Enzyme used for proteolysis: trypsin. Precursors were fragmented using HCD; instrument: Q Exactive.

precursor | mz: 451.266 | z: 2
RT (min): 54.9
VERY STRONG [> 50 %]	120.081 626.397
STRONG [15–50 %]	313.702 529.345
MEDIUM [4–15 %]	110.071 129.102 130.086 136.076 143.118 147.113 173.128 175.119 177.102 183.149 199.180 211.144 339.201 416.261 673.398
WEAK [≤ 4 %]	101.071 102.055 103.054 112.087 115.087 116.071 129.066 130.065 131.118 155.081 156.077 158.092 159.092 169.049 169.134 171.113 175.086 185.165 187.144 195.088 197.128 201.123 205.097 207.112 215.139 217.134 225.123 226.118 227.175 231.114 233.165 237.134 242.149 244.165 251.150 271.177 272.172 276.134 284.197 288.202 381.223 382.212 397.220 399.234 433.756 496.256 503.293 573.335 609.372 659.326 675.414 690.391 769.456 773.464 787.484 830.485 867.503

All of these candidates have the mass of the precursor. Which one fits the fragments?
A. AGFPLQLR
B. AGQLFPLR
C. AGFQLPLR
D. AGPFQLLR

The answer is A, AGFPLQLR.

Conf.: 99%
Peak identities: a2 (101.071), R-NH3 immonium (112.087), F immonium (120.081), b2 (129.066), y1-NH3 (158.092), y1 (175.119), GF-CO internal (177.102), PL-CO internal (183.149), GF internal (205.097), PL internal (211.144), LQ internal (242.149), y2-NH3 (271.177), b3 (276.134), y2 (288.202), y5²⁺ (313.702), PLQ internal (339.201), y3-NH3 (399.234), y3 (416.261), y4 (529.345), y5-NH3 (609.372), y5 (626.397), y6 (773.464), y7 (830.485)